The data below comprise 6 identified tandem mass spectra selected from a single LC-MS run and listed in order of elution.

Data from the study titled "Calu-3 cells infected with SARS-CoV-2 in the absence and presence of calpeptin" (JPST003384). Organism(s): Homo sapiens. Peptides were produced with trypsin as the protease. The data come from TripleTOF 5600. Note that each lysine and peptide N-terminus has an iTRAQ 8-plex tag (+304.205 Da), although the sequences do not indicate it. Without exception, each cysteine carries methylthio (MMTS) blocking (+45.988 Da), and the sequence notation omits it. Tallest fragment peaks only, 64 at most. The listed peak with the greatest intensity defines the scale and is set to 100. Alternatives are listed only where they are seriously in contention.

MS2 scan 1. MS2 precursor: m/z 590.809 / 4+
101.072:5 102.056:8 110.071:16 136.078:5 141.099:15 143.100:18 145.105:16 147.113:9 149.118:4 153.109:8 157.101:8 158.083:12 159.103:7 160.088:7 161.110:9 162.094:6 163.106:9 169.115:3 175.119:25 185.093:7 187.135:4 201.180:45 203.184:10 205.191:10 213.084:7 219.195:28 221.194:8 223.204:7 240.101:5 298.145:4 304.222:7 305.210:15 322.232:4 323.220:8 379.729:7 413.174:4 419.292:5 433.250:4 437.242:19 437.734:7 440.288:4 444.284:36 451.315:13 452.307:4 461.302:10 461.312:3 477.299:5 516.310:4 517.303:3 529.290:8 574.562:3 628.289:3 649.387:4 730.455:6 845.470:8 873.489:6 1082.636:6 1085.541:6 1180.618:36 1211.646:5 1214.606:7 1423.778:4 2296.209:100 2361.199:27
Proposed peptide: RPAEDM[Oxidation]EEEQAFKR
Assignment confidence: 90%
Modifications: oxidation on M6
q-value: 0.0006
Taxon: Homo sapiens
Measured neutral mass: 2359.207 Da
Residues whose order the peaks leave open: P2-E4, M6-E7, Q10-K13
Peaks accounted for:
prec^2: 1180.62
y1: 175.12
b5^2: 437.24
imm E: 102.06
b8-64: 1214.61
b4^2: 379.73
b5: 873.49
y6: 1082.64
y7: 1211.65
imm Q: 101.07
y5^2: 477.30
b1: 461.31

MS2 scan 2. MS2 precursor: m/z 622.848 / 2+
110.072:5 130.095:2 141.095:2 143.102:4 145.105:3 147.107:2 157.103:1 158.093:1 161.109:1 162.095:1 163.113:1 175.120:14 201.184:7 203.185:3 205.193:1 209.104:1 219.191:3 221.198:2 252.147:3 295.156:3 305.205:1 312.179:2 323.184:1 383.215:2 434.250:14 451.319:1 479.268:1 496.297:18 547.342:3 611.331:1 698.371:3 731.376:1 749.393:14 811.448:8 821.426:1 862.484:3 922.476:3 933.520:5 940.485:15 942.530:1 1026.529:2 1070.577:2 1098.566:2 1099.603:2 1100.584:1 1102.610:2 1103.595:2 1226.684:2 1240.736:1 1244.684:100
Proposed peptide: ELSDIAHR
Assignment confidence: 99%
Modifications: only the fixed ones
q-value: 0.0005
Taxon: Homo sapiens
Measured neutral mass: 1243.681 Da
Residues whose order the peaks leave open: none
Peaks accounted for:
y4: 496.30
b1: 434.25
b4: 749.39
y1: 175.12
y7: 811.45
b6: 933.52
imm H: 110.07
y6: 698.37
b5: 862.48
y2-17: 295.16
b2: 547.34
y3: 383.22
y2: 312.18
b7: 1070.58
y1-17: 158.09
y5: 611.33
y4-17: 479.27
b4-18: 731.38

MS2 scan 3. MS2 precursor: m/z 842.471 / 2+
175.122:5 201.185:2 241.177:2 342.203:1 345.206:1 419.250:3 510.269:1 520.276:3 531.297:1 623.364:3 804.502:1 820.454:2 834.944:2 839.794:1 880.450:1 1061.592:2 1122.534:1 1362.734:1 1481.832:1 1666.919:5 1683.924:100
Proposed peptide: TRLEQEIATYR
Assignment confidence: 90%
Modifications: only the fixed ones
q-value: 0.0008
Measured neutral mass: 1682.927 Da
Residues whose order the peaks leave open: T1-E4, Q5-E6, T9-Y10
Peaks accounted for:
y1: 175.12
b8^2: 623.36
b6: 1061.59
b6^2: 531.30
y7: 880.45
b4: 804.50
y4: 510.27

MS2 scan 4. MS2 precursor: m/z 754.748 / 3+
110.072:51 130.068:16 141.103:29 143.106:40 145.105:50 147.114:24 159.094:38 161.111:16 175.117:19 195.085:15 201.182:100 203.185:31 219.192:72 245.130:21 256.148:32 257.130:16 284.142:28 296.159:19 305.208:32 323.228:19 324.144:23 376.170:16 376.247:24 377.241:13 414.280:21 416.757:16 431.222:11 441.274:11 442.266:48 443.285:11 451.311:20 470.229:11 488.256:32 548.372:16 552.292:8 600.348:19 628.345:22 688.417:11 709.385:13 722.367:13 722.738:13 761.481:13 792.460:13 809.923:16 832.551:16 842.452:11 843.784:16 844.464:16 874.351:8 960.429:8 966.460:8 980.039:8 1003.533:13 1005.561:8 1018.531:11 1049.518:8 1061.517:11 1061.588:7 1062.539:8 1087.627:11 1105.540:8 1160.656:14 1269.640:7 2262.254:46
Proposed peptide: HWPFMVVNDAGRPK
Assignment confidence: 99%
Modifications: only the fixed ones
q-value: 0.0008
Taxon: Homo sapiens
Measured neutral mass: 2261.222 Da
Residues whose order the peaks leave open: P3-V6, N8-D9, G11-R12
Peaks accounted for:
imm H: 110.07
b1: 442.27
cleaved tag: 305.21
b2: 628.35
a1: 414.28
y1: 451.31
a2: 600.35
y2: 548.37
y5^2: 416.76
y8: 1160.66
y4: 761.48
y7: 1061.59

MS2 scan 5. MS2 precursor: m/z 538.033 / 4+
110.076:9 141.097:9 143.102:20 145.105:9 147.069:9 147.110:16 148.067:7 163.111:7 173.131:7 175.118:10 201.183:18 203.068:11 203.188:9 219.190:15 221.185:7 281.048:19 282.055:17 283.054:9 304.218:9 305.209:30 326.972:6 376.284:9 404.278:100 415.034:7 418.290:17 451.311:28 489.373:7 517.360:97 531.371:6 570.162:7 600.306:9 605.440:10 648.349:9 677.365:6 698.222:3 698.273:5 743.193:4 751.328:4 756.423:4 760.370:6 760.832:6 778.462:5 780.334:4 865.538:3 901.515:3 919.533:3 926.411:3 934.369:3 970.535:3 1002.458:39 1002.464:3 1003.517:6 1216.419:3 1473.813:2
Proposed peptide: VLISDSLDPCCRK
Assignment confidence: 99%
Modifications: only the fixed ones
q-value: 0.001
Taxon: Homo sapiens
Measured neutral mass: 2148.103 Da
Residues whose order the peaks leave open: I3-S6, L7-D8, P9-C10
Peaks accounted for:
b1: 404.28
b2: 517.36
cleaved tag: 305.21
y1: 451.31
a1: 376.28
y2^2: 304.22
a2: 489.37
y10-18^2: 751.33
y3: 756.42
y5: 1002.46
b6-18: 901.52
b6: 919.53

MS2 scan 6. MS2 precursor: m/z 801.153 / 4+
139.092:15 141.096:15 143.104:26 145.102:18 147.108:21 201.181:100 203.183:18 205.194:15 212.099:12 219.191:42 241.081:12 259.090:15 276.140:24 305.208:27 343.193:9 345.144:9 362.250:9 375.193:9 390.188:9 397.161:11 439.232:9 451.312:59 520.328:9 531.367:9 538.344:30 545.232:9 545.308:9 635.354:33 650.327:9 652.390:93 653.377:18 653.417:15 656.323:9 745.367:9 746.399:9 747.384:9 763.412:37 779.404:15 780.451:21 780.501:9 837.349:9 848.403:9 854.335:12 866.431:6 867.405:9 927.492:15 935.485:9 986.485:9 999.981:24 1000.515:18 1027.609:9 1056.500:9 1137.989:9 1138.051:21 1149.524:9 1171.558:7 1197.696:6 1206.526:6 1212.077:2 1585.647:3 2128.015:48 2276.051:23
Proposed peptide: GNSSESIEAIREYEEEFFQNSK
Assignment confidence: 90%
Modifications: only the fixed ones
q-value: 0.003
Taxon: Homo sapiens
Measured neutral mass: 3200.583 Da
Residues whose order the peaks leave open: G1-S6, I7-E15
Peaks accounted for:
y3: 652.39
y1: 451.31
b16: 2128.02
y4-17: 763.41
y3-17: 635.35
y2: 538.34
b15^2: 999.98
b17^2: 1138.05
y4: 780.45
y16^3: 779.40
b3-18: 545.31
b6-18: 848.40
b6: 866.43